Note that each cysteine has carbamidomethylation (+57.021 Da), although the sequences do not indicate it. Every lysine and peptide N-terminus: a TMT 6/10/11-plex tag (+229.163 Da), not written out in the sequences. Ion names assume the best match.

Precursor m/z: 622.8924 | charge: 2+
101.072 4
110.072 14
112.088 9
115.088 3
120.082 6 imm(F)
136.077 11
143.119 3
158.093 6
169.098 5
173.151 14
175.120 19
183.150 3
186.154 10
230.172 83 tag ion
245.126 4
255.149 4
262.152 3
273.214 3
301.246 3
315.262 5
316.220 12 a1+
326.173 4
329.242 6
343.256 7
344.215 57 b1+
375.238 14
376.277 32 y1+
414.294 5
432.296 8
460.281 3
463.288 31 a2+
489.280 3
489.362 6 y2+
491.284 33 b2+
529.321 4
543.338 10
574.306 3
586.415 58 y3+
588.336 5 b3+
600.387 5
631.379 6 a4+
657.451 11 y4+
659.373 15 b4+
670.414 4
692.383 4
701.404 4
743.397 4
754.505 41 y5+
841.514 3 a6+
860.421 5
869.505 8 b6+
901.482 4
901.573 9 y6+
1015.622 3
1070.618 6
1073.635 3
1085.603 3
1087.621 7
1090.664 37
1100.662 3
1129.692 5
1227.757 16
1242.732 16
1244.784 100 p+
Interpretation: NFPAPLK
How sure: 99%
Molecular formula: C54[13C]8H99N11[15N]2O13 | Monoisotopic mass: 1243.7694 Da | Source protein: 3-hydroxyacyl-CoA dehydrogenase (H16_A1526, Q0KBG3) | Species: Cupriavidus necator | Measured neutral mass: 1243.770 Da | Order not shown by the fragments: none

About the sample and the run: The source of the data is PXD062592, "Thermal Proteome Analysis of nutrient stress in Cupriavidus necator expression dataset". The sample originates from Cupriavidus necator H16. The study examines how Cupriavidus necator H16 responds to nitrogen limitation, which induces PHA bioplastic production. Cells were grown 48 h in minimal gluconate medium with full or limited ammonium. They were compared by expression proteomics and by TMT-labelled thermal proteome profiling of intact cells across a heat gradient. Recorded for this sample: strain: H16; material: cells. Proteins were subjected to digestion with trypsin. The experiment used Q Exactive as its mass spectrometer. Peaks come from MaxQuant's processed lists, in which most multiply charged fragments are given as 1+.